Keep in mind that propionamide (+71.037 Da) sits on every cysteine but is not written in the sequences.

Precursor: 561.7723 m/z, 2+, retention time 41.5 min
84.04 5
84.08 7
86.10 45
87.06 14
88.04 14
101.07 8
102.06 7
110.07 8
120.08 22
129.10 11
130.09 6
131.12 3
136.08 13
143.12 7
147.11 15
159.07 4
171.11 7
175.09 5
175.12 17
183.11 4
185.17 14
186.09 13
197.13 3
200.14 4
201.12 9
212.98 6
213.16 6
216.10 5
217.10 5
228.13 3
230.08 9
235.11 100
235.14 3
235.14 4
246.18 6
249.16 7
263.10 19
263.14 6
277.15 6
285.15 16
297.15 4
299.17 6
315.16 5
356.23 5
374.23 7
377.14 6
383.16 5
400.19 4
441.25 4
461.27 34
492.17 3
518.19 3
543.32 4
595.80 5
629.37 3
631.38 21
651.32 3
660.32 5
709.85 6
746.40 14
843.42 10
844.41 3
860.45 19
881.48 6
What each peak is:
imm(Q-NH3): 84.04
imm(K-NH3): 84.08
imm(N): 87.06
a1: 88.04
imm(Q): 101.07
imm(F): 120.08
y1-H2O: 129.10
y1-NH3: 130.09
internal AV-CO: 143.12
y1: 147.11
internal AV: 171.11
internal QV-CO: 200.14
internal SQ: 216.10
internal QV: 228.13
internal NN[+0.9840]: 230.08
a2: 235.11
y2: 246.18
b2: 263.10
internal VSQ-H2O: 297.15
internal VSQ: 315.16
y3-H2O: 356.23
y3: 374.23
b3: 377.14
y4: 461.27
b4: 492.17
y6: 631.38
y7: 746.40
y8-NH3: 843.42
y8: 860.45
Best candidate: DFNN[+0.9840]AVSQVK
Confidence: very high, 99%
Close rivals: none close
Modified residues: deamidation on N4
Calculated mass: 1121.5353 Da
Share of listed intensity explained: 60%
Bond coverage: 7 of 9
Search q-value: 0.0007
Protein's organism: Bos taurus
Precursor neutral mass: 1121.530 Da

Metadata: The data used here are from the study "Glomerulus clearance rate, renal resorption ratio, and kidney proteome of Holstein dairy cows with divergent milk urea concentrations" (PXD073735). organism=Bos taurus. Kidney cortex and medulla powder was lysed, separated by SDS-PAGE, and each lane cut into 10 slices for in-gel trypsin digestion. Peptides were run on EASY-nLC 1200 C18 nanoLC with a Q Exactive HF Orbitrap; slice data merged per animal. Recorded for this sample: strain: German Holstein; material: kidney cortex and medulla; medium: total mixed ration, 15% crude protein. Digestion: trypsin. Acquired on Q Exactive HF.